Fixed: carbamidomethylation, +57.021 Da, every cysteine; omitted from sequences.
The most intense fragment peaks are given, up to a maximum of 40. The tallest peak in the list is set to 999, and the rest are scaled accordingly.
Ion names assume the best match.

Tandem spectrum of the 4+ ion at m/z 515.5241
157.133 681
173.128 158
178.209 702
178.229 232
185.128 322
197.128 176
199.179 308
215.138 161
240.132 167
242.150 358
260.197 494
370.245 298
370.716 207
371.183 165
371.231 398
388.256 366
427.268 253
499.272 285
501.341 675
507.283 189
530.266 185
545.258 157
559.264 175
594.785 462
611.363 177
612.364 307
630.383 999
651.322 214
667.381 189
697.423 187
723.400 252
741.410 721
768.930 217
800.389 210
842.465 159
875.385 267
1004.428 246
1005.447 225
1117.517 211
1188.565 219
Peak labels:
a2	157.133
b2	185.128
LQ internal	242.150
y2	260.197
y3-H2O	370.245
y6-H2O 2+	370.716
y3-NH3	371.231
y3	388.256
b3	427.268
y4	501.341
b8 2+	530.266
b9 2+	594.785
y5-H2O	612.364
y5	630.383
b10 2+	651.322
y6-NH3	741.410
b6	800.389
b9	1188.565
Likeliest peptide: ALK(+114.04)DEEKMELQEIQLK 0.85; alternatively ALKDEEK(+114.04)MELQEIQLK 0.10
Mods: a diglycine remnant of ubiquitin on K3
Chemical formula: C88H151N23O31S
Theoretical neutral mass: 2058.0667 Da
Matched intensity: 60%
Backbone bonds with an ion: 10 of 15
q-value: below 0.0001
Neutral mass: 2058.067 Da
Residues the ladder does not order: A1-L2, D4-E6, K7-M8, L15-K16

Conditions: The material is from Homo sapiens. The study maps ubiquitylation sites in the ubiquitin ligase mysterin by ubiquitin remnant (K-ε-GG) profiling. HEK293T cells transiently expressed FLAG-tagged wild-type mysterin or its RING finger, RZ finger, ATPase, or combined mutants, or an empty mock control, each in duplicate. Experimental condition: strain: HEK293T; material: cells; genotype: mysterin RING finger and ATPase mutant (H4014N/K2426A/K2775A) overexpression; extract: K-ε-GG ubiquitin remnant peptide enrichment. Digestion of the proteins employed trypsin. Acquired on Orbitrap Fusion Lumos with HCD.